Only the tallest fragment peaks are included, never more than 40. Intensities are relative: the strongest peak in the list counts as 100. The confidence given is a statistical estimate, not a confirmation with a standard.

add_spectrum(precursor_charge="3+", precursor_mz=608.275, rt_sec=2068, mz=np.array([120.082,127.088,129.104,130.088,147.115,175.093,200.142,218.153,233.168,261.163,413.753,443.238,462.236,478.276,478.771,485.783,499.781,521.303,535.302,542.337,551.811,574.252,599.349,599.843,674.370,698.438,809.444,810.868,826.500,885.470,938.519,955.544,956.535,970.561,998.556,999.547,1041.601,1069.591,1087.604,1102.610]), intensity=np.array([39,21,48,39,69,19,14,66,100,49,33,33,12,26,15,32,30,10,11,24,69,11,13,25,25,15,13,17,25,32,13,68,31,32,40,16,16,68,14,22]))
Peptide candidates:
- AMM[Oxidation]NIVHGSDSAMSAER	low, 45%
- AMMNIVHGSDSAM[Oxidation]SAER	very low, 10%
Too few site-determining ions to place the modification firmly.
What each peak is (best match):
175.093  a2
462.236  y4
574.252  y11^2
810.868  y15^2

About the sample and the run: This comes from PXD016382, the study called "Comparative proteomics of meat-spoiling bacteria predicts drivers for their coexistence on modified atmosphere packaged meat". Sample conditions: material: bacterial cells; medium: meat simulation medium; time: exponential growth phase. The digesting enzyme was trypsin. Which instrument and fragmentation? Q Exactive HF-X and HCD.